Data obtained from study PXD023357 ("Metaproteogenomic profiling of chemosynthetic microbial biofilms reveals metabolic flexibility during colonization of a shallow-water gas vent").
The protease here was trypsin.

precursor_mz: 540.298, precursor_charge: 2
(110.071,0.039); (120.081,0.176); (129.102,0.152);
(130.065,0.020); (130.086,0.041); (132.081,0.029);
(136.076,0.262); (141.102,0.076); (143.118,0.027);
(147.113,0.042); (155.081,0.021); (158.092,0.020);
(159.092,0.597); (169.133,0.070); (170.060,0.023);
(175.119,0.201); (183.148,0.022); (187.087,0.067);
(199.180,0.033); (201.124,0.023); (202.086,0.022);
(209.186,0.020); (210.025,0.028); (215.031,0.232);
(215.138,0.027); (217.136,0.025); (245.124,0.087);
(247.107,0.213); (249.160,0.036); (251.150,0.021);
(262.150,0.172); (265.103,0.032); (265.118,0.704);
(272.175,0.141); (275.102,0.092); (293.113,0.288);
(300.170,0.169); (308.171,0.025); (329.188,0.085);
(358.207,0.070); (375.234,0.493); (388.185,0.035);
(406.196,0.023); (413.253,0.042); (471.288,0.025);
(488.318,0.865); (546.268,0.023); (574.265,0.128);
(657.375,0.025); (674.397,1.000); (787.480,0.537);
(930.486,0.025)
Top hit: EYLWILSR
Match confidence: confident, 99%
Modifications: none
Elemental formula: C52H78N12O13
Backbone bonds with an ion: 6 of 7
Order not shown by the fragments: E1-Y2
Fragment annotation: 674.397 is y5, 488.318 is y4, 265.118 is a2, 159.092 is W immonium, 787.480 is y6, 375.234 is y3, 293.113 is b2, 136.076 is Y immonium, 175.119 is y1, 262.150 is y2, 300.170 is int(LW), 272.175 is int(LW-CO), 574.265 is b4-H2O, 275.102 is b2-H2O, 245.124 is y2-NH3, 329.188 is y5-NH3 2+, 358.207 is y3-NH3, 413.253 is int(LWI), 388.185 is b3-H2O, 657.375 is y5-NH3, 471.288 is y4-NH3, 406.196 is b3, 201.124 is int(LS), 158.092 is y1-NH3